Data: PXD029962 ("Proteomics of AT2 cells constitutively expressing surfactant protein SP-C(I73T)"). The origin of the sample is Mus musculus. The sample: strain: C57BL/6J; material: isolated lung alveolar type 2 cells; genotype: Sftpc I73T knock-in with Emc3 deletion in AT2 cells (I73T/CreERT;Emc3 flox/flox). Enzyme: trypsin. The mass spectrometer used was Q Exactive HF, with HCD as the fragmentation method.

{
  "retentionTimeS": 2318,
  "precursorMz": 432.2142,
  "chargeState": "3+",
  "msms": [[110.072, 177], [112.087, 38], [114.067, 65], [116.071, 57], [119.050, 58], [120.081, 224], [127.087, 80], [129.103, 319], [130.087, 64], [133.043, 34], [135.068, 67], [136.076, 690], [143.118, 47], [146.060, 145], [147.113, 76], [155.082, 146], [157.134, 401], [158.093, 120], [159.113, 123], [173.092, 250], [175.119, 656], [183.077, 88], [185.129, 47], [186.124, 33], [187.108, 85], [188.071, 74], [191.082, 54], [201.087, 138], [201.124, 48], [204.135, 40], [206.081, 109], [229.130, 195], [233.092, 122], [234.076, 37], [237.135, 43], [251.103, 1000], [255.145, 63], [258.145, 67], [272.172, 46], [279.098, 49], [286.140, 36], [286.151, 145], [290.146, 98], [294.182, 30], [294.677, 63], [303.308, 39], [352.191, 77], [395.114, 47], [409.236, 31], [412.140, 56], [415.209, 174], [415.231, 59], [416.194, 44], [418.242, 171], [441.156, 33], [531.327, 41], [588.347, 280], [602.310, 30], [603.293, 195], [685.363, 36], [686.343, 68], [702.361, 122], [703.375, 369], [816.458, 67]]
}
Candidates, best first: {"DYEALN(deam)GLKDR": 0.99}
Modified residues: deamidation on N6 | Mass error: +0.5 ppm | Explained intensity: 56% | Backbone bonds with an ion: 8 of 10 | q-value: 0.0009 | Protein match: Chitinase-like protein 4 (Chil4, Q91Z98)
Peak labels: 112.087 is imm. R-NH3, 136.076 is imm. Y, 157.134 is int. AL-CO, 158.093 is y1-NH3, 173.092 is int. EA-CO, 175.119 is y1, 183.077 is int. EA-H2O, 185.129 is int. AL, 201.087 is int. EA, 251.103 is a2, 279.098 is b2, 286.140 is int. LN(deam)G, 290.146 is y2, 294.677 is y5++, 352.191 is y6++, 418.242 is y3, 531.327 is y4, 588.347 is y5, 685.363 is y6-H2O, 686.343 is y6-NH3, 703.375 is y6, 816.458 is y7